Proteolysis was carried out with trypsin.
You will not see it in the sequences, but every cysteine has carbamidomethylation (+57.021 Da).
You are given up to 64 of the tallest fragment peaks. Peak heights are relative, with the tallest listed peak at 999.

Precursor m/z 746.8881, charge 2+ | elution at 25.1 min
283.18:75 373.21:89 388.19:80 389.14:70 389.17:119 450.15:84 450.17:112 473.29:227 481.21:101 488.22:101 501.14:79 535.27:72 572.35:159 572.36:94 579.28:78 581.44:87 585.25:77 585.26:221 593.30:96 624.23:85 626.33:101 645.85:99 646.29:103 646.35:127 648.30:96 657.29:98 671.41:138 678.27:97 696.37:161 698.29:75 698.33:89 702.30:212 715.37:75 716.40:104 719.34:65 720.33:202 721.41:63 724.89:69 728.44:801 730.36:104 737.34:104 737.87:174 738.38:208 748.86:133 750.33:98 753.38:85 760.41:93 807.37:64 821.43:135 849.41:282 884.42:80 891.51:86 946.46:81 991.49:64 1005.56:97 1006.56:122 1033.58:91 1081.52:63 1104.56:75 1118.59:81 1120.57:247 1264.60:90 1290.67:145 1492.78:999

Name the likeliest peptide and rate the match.
TTGLDNYGVVGLQR
Conf.: secure, 99%
Not ruled out: nothing close

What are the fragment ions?
1492.78 -> precursor, 728.44 -> y7, 1120.57 -> y10, 473.29 -> y4, 738.38 -> precursor-NH3 2+, 696.37 -> y13 2+, 572.35 -> y5, 1290.67 -> y12, 671.41 -> y6, 646.35 -> y12 2+ 13C, 1006.56 -> y9 13C, 450.17 -> DNYG internal, 645.85 -> y12 2+, 1005.56 -> y9, 373.21 -> b4, 891.51 -> y8, 585.25 -> b6-NH3

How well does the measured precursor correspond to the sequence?
The mass error is -4.4 ppm, as the calculated m/z is 746.8914.

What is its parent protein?
Syntaxin-51-like isoform X1 (LOC104216719, A0A1U7VJM8, Nicotiana sylvestris), residues 141 to 154; number of other genes with the same peptide: 1.

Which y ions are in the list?
y4, y5, y6, y7, y8, y9, y10, y12 and y13.

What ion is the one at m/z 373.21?
The peak at m/z 373.21 is b4: the first 4 residues (TTGL), charge 1+.